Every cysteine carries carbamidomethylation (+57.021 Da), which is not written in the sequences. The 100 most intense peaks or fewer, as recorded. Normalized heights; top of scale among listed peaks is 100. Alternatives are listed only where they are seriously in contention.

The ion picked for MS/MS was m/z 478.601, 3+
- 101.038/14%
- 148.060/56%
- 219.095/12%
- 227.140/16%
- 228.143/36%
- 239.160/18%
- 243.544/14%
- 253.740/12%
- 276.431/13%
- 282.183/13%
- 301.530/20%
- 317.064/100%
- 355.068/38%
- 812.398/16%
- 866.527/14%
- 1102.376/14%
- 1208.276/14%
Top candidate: VLYSLPITIQSAE (uncertain)
Labelled peaks: 148.060 -> y1; 219.095 -> y2

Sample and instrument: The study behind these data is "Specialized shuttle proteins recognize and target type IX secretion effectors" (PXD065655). Sample from Flavobacterium johnsoniae. Proteolytic enzyme: trypsin. For these measurements the instrument was Q Exactive Plus. These are deconvoluted peaks, so an ion of higher charge, the precursor included, can appear at its 1+ m/z.